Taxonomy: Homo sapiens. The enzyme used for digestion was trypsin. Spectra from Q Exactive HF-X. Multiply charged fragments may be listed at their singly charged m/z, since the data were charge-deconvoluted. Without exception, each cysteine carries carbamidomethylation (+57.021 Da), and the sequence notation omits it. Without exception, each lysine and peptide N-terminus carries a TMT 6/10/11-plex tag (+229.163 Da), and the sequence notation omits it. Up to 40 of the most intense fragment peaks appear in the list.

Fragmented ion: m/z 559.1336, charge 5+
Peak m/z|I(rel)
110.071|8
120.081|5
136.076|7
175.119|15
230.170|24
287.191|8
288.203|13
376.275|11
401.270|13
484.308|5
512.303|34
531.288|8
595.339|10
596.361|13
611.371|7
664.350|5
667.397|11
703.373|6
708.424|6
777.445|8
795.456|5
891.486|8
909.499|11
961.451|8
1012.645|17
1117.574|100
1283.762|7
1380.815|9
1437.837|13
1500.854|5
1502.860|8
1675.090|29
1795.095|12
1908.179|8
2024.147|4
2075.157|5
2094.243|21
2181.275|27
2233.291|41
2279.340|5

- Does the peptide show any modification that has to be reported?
  No modifications to list.

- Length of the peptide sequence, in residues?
  The peptide is 21 residues long.

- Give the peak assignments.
  175.12: y1; 230.17: whole tag; 287.19: b1; 484.31: a3; 512.30: b3; 611.37: b4; 1012.65: y7; 1283.76: y10; 1380.82: y11; 1437.84: y12; 1795.10: y13; 1908.18: y14; 2094.24: y16; 2181.28: y17

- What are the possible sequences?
  GPQVSGELKGPGVDVNLKGPR (confident, 99%)

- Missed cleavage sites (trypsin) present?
  2, namely after K9 and K18.

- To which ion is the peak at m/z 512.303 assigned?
  Assignment for m/z 512.303: b3, i.e. the first 3 residues (GPQ), charge 1+.